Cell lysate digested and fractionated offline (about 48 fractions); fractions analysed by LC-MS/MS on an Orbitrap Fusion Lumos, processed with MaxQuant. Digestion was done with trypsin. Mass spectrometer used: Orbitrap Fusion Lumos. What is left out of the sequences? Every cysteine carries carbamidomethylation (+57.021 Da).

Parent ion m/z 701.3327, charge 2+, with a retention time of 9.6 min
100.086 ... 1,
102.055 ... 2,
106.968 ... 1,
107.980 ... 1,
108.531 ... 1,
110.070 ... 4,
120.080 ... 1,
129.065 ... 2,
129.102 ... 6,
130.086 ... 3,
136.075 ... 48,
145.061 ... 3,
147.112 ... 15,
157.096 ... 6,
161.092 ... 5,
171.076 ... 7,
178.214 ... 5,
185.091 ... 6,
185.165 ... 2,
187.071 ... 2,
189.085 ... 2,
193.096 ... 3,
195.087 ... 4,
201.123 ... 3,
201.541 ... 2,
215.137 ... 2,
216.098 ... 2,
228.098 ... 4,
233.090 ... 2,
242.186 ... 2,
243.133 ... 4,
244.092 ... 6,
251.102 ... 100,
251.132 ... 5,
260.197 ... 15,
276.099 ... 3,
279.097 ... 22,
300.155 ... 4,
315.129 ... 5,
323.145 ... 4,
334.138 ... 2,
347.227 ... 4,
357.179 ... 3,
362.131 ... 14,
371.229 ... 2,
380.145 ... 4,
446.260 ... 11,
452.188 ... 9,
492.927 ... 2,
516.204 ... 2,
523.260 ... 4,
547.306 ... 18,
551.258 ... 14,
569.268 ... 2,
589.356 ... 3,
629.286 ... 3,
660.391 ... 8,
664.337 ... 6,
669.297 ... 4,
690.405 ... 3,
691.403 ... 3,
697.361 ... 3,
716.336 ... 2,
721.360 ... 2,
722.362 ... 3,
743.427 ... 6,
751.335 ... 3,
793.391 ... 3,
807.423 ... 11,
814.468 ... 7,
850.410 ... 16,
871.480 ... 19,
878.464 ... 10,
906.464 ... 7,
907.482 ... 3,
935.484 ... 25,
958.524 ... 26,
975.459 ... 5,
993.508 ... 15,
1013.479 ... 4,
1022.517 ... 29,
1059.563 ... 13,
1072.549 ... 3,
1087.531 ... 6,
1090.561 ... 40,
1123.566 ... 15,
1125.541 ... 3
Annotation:
y1+ 147.112
y2+ 260.197
y4+ 446.260
y5+ 547.306
y6+ 660.391
y7+ 807.423
y8+ 878.464
y9+ 935.484
y10+ 1022.517
y11+ 1123.566
b2+ 279.097
b3+ 380.145
y1-H2O+ 129.102
y1-NH3+ 130.086
y2-H2O+ 242.186
y3-H2O+ 371.229
y7-CH4SO+ 743.427
y8-CH4SO+ 814.468
y10-CH4SO+ 958.524
y11-CH4SO+ 1059.563
b3-H2O+ 362.131
a2+ 251.102
internal GA 129.065
internal SG 145.061
internal TS-CO 161.092
internal TS-H2O 171.076
internal GE 187.071
internal TS 189.085
internal LT 215.137
internal SGA 216.098
internal EL 243.133
internal GAM(ox) 276.099
internal GEL 300.155
immonium E 102.055
immonium Y 136.075
Candidates, best first:
- DYTSGAM(ox)LTGELK: firm, 99%
Modified residues: oxidation on M7
Chemical formula: C59H96N14O23S
Calculated monoisotopic mass: 1400.6493 Da
Precursor mass error: +1.1 ppm
Bond coverage: 10 of 12
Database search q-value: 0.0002
Likely co-fragmented peptide: GHQEVLEGYPSSETELSLK, charge 3, m/z 701.68; its peaks: b2+ 195.087, b3+ 323.145, y3+ 347.227, b4+ 452.188, b5+ 551.258, y5+ 589.356, b6+ 664.337, y6+ 690.405, b8+ 850.410, y9+ 993.508, y10+ 1090.561